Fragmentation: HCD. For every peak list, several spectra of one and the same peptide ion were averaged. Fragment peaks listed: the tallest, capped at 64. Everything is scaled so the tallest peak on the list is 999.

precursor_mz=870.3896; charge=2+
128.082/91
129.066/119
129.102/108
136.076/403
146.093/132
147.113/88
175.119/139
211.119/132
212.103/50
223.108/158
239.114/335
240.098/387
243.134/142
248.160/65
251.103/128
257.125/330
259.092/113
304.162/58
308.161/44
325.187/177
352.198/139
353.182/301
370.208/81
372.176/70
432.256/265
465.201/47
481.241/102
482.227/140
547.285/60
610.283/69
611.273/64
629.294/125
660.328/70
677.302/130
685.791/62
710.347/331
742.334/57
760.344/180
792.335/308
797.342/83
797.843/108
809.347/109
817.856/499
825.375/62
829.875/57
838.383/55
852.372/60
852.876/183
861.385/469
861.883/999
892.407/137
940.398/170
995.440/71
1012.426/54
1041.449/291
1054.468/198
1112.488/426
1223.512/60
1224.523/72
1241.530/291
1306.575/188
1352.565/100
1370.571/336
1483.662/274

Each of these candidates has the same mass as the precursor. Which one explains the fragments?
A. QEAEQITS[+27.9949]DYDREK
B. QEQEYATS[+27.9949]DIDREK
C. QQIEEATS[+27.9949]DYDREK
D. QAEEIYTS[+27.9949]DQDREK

It's C: QQIEEATS[+27.9949]DYDREK. b and y ions matched in the spectrum: 8 for A, 4 for B, 16 for C and 4 for D.

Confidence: 98%
Interpreted peaks: prec-NH3²⁺ = 861.883 | prec-H2O²⁺ = 861.385 | y9 = 1112.488 | Y immonium = 136.076 | b2-NH3 = 240.098 | y11 = 1370.571 | b2-H2O = 239.114 | y5 = 710.347 | b2 = 257.125 | b3-NH3 = 353.182 | y8 = 1041.449 | y10 = 1241.530 | y12 = 1483.662 | y3 = 432.256 | y7 = 940.398 | internal IE = 243.134 | b4-NH3 = 482.227 | b3-H2O = 352.198 | internal EE = 259.092 | y1-H2O = 129.102 | y13-NH3²⁺ = 797.843 | b4-H2O = 481.241 | y11-H2O = 1352.565 | y1 = 147.113 | b13²⁺ = 797.342 | b3 = 370.208 | y10-H2O 13C = 1224.523 | internal IEE = 372.176 | b5-H2O = 610.283 | b5-NH3 = 611.273 | y6 = 825.375 | y11²⁺ = 685.791 | y10-H2O = 1223.512 | y4 = 547.285 | y12²⁺ = 742.334 | b9-H2O = 1012.426